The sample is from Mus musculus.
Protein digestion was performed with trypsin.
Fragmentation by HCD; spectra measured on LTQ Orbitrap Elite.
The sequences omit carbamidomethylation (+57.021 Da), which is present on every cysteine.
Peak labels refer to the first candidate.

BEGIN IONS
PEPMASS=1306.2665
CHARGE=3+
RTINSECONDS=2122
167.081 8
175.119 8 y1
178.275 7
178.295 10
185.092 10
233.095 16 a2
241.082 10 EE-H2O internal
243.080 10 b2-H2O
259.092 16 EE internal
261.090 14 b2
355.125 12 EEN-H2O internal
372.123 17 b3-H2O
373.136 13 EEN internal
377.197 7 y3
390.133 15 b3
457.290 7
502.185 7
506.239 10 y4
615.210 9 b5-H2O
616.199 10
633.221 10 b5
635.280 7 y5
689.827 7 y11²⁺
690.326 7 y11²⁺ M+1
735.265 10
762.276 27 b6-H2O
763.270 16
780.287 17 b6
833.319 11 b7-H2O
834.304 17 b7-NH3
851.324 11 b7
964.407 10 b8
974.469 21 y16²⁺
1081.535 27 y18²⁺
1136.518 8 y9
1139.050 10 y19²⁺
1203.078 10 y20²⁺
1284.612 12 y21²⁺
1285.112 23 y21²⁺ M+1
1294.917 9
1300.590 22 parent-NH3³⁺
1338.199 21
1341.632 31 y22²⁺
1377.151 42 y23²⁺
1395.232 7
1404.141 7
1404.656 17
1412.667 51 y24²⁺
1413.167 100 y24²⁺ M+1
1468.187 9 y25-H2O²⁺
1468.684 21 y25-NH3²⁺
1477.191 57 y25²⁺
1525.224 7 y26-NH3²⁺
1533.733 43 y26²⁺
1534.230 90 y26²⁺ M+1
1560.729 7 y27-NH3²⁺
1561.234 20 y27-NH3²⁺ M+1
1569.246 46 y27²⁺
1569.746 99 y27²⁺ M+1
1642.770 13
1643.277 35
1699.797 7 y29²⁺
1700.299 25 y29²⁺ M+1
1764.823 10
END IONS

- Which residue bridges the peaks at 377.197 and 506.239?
  With a residue mass of 129.043, glutamate (E) matches the gap of 129.042.

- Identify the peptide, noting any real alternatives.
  {"EMEENFALEAANYQDTIGRLQDEIQNMKEEMAR": 0.99}

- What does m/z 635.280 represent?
  The peak at m/z 635.280 is y5: the last 5 residues (EEMAR), charge 1+.